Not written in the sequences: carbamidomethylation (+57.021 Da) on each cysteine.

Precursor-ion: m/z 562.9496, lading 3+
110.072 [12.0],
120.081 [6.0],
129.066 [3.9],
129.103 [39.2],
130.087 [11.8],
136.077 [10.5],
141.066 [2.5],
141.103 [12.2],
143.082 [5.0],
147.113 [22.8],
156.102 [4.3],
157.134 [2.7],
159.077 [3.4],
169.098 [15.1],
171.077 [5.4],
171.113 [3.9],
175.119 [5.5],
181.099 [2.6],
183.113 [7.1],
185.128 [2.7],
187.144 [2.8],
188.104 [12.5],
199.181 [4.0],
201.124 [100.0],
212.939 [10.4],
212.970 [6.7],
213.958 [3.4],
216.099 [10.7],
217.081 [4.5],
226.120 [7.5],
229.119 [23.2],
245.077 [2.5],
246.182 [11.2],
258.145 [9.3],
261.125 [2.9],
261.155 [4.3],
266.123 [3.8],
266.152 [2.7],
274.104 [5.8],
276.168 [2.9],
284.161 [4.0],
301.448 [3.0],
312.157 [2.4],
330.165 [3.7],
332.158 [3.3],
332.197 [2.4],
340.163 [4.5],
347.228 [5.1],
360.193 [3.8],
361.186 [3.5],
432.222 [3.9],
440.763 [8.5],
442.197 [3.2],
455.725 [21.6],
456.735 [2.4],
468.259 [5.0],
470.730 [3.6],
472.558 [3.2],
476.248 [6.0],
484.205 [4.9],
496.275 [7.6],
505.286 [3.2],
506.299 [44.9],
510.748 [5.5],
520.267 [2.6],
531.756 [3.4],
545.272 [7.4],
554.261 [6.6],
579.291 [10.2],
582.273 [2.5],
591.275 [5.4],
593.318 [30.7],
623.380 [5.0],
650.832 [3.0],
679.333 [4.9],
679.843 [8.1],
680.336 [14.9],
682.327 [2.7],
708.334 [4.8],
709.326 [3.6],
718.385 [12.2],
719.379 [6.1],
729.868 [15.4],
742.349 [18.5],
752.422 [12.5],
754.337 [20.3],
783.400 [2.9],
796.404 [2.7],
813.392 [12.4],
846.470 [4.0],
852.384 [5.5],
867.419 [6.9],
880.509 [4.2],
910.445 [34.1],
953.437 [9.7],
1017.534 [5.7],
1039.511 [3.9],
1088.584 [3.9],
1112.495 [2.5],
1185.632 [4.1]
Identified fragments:
147.113	y(1)
246.182	y(2)
506.299	y(4)
718.385	y(6)
846.470	y(7)
1017.534	y(9)
1088.584	y(10)
1185.632	y(11)
593.318	y(11)²⁺
650.832	y(12)²⁺
679.333	y(13)²⁺
729.868	y(14)²⁺
229.119	b(2)
330.165	b(3)
591.275	b(12)²⁺
129.103	y(1)-H2O
130.087	y(1)-NH3
312.157	b(3)-H2O
484.205	b(5)-H2O
709.326	b(8)-H2O
582.273	b(12)-H2O²⁺
201.124	a(2)
226.120	int PAG
274.104	int TGD
340.163	int PAGN
360.193	int PYV
468.259	int PAGNK
136.077	imm Y
Match: DLTGDPAGNKPDPYVK - firm
Mods: none; Elemental formula: C74H115N19O26; Backbone bonds with an ion: 11 of 15; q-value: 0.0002; Protein's organism: Danio rerio; Precursor neutral mass: 1685.827 Da; Stretches of unproven order: D1-L2, G8-N9, P11-D12, P13-Y14

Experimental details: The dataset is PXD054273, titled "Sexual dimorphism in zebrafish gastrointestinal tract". Taxon: Danio rerio. Sample conditions: material: gastrointestinal tract. For digestion, trypsin was used. MS2 spectra: HCD, acquired on Q Exactive HF.